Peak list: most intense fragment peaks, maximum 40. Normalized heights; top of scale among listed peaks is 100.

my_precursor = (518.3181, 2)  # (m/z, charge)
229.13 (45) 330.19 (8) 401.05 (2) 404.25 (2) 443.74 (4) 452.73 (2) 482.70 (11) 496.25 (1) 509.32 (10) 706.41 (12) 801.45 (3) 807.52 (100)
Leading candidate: (+229.16)-VYTITPL (98%)
Molecular formula: C47[13C]4H83N8[15N]O13 | Mass error: +0.2 ppm | Protein: Beta-arrestin-2 (ARRB2, P32121) | Species: Homo sapiens | Order taken from the database: V1-I4, P6-L7
Explained peaks: 229.13 = y2, 330.19 = y3, 509.32 = parent-18^2+, 706.41 = b4, 807.52 = b5

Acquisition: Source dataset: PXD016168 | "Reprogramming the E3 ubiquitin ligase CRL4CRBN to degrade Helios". The sample was prepared from Homo sapiens. For digestion, trypsin was used. The measurements used Orbitrap Fusion Lumos as the mass spectrometer and CID for fragmentation. MS2 resolution: low (0.5 m/z tolerance).